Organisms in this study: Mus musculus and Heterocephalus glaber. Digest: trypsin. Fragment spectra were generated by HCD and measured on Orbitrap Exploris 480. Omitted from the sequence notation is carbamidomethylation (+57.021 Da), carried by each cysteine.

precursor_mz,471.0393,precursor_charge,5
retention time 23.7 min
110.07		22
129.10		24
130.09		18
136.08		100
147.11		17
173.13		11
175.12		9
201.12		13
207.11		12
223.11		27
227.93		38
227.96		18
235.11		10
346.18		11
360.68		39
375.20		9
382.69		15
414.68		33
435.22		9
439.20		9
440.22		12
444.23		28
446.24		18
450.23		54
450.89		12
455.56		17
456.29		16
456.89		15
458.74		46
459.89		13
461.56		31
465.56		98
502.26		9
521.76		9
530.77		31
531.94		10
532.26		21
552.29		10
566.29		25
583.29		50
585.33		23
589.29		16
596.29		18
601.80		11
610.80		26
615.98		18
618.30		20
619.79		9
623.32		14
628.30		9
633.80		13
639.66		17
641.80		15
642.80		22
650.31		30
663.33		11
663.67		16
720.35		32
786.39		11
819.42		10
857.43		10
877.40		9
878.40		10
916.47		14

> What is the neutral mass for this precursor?
The calculation (m/z − 1.00728) × 5 returns 2350.160 Da.

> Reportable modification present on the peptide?
None.

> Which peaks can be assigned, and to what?
y(1)	175.12
y(3)	375.20
y(4)	446.24
y(5)	583.29
y(6)	720.35
y(6)++	360.68
y(7)	819.42
y(8)	916.47
y(8)++	458.74
y(9)++	502.26
y(10)++	530.77
y(11)++	566.29
y(18)+++	615.98
y(19)+++	639.66
y(20)+++	663.33
b(2)	201.12
b(4)	435.22
b(12)++	610.80
y(8)-NH3++	450.23
y(10)-H2O++	521.76
y(16)-H2O++	857.43
b(3)-H2O	346.18
b(12)-H2O++	601.80
a(2)	173.13
internal YA-CO	207.11
internal YA	235.11
immonium H	110.07
immonium Y	136.08

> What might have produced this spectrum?
LSYAAGGRPPSYAGSPVHHAAER
P(correct): 99%

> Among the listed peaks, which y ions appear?
y1, y3, y4, y5, y6, y7, y8, y9, y10, y11, y18, y19 and y20.

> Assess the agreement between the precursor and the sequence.
Error in ppm: +1.5 (calculated m/z 471.0386).